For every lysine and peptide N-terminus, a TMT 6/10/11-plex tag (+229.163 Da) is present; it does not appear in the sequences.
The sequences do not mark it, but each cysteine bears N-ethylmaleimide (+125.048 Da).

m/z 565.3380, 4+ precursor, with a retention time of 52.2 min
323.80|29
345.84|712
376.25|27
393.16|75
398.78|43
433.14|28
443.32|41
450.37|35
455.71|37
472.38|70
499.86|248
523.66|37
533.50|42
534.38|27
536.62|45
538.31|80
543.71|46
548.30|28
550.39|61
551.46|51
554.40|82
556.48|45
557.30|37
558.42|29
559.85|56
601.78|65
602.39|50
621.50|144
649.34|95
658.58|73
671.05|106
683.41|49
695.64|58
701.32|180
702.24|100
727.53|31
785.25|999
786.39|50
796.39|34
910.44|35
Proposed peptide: SREVLELGQVLDTGKR
Estimated confidence: very strong
Not ruled out: none in contention
Elemental formula: C92[13C]8H174N26[15N]2O30
Mass error: +3.1 ppm
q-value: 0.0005
Organism: Mus musculus
Precursor neutral mass: 2257.323 Da
Order not fixed by the main ion series: S1-E3, L5-E6, L7-Q9, T13-R16
Annotated peaks:
323.80|29 "unassigned"
345.84|712 "y4^2"
376.25|27 "unassigned"
393.16|75 "unassigned"
398.78|43 "unassigned"
433.14|28 "unassigned"
443.32|41 "unassigned"
450.37|35 "unassigned"
455.71|37 "unassigned"
472.38|70 "unassigned"
499.86|248 "unassigned"
523.66|37 "unassigned"
533.50|42 "unassigned"
534.38|27 "unassigned"
536.62|45 "unassigned"
538.31|80 "unassigned"
543.71|46 "unassigned"
548.30|28 "unassigned"
550.39|61 "unassigned"
551.46|51 "unassigned"
554.40|82 "unassigned"
556.48|45 "unassigned"
557.30|37 "unassigned"
558.42|29 "unassigned"
559.85|56 "unassigned"
601.78|65 "unassigned"
602.39|50 "b3"
621.50|144 "b9^2"
649.34|95 "y10-H2O^2"
658.58|73 "y10^2"
671.05|106 "b10^2"
683.41|49 "b4-H2O"
695.64|58 "unassigned"
701.32|180 "b4"
702.24|100 "b4 13C"
727.53|31 "b11^2"
785.25|999 "b12^2"
786.39|50 "unassigned"
796.39|34 "unassigned"
910.44|35 "unassigned"

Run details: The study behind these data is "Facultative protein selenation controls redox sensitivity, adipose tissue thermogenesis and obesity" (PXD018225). The analysed material came from Mus musculus. The sample was digested using trypsin. Acquisition: CID on LTQ Orbitrap Velos. Expect fragment mass errors of up to 0.5 m/z.